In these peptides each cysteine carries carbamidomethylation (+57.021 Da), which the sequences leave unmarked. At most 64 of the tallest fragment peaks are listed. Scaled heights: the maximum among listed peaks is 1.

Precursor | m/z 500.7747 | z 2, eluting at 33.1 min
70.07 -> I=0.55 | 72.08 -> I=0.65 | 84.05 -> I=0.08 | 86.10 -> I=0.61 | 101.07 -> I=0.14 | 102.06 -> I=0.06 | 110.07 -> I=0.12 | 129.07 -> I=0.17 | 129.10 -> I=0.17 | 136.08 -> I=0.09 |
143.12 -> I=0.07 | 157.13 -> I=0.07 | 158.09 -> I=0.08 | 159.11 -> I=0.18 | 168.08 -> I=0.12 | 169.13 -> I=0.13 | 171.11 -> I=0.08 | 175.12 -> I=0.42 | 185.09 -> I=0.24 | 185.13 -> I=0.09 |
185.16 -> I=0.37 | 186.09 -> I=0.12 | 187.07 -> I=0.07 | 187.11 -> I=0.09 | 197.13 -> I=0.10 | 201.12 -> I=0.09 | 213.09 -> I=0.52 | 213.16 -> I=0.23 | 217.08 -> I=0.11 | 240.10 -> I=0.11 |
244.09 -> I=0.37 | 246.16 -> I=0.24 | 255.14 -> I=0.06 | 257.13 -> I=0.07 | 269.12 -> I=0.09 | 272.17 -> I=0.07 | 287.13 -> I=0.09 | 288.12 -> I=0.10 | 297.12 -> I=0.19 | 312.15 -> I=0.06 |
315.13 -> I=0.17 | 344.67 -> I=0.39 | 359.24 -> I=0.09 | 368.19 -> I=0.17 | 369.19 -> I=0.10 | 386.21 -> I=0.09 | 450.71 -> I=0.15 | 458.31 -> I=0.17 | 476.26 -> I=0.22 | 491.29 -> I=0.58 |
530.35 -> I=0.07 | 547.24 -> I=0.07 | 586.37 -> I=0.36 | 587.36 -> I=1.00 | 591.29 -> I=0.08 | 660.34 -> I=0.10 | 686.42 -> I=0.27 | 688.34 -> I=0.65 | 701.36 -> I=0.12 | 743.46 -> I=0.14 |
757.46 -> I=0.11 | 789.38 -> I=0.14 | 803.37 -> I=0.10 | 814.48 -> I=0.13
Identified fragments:
72.08 → immonium V
84.05 → immonium E-18
86.10 → immonium L/I
101.07 → a2
102.06 → immonium E
129.07 → b2
158.09 → y1-17
175.12 → y1
244.09 → b3
246.16 → y2
287.13 → a4
297.12 → b4-18
315.13 → b4
359.24 → y3
458.31 → y4
686.42 → y6
757.46 → y7
Peptide candidates:
#1 AGDAVEVLAR (confident, 99%)
Molecular formula: C42H73N13O15
Calculated monoisotopic mass: 999.5349 Da
Precursor mass error: -0.1 ppm
Bond coverage: 7 of 9
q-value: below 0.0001
Source protein: Pyridoxal 5'-phosphate synthase subunit PdxT (pdxT, Q0RNV0)
Residues: 147-156
Observed mass: 999.535 Da

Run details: The sample comes from Frankia alni ACN14a. Proteomic profiling of the nitrogen-fixing actinobacterium Frankia alni ACN14a to define proteins involved in its molecular dialogue with its actinorhizal plant host. Proteins were proteolysed with trypsin. Instrument for these spectra: Q Exactive.